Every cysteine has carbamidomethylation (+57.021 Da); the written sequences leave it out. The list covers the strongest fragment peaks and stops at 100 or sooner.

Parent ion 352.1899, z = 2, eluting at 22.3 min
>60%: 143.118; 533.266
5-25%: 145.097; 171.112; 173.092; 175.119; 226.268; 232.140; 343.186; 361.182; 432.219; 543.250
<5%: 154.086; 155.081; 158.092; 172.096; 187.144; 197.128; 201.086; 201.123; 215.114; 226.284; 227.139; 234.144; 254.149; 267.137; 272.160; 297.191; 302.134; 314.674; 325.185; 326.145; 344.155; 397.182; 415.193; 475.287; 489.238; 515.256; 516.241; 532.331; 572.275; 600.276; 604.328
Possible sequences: {"GITAEGR": "very high, 99%"}
Mods: none | Chemical formula: C28H50N10O11 | Share of listed intensity explained: 87% | Residues the ladder does not order: G1-I2
Ion assignments: a2 = 143.12 | y5 = 533.27 | y4 = 432.22 | y2 = 232.14 | y3 = 361.18 | b2 = 171.11 | int TA-CO = 145.10 | int TA = 173.09 | precursor-H2O++ = 343.19 | y1 = 175.12 | y5-H2O = 515.26 | y1-NH3 = 158.09 | y2-NH3 = 215.11 | b3 = 272.16 | y3-NH3 = 344.16 | b3-H2O = 254.15 | y6-H2O++ = 314.67 | int TA-H2O = 155.08 | y5++ = 267.14 | y5-NH3 = 516.24 | b4-H2O = 325.19 | int AE = 201.09 | y4-NH3 = 415.19 | int TAE = 302.13

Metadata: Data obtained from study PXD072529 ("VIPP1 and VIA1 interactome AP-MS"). Species listed for the study: Synechocystis sp. PCC 6803 and Chlamydomonas reinhardtii. The study identifies interaction partners of the chloroplast protein VIA1 and the thylakoid remodelling factor VIPP1, using FLAG and anti-VIPP1 co-immunoprecipitation with mass spectrometry in Chlamydomonas reinhardtii under standard and high light, in wild type and via1 backgrounds, with bead-only or untagged controls. A FLAG IP of a tagged VIA1 ortholog in Synechocystis sp. PCC 6803 tests conservation. The sample: extract: co-immunoprecipitation eluate, in-gel trypsin digest. Proteins were cut into peptides with trypsin. Dissociation method: HCD.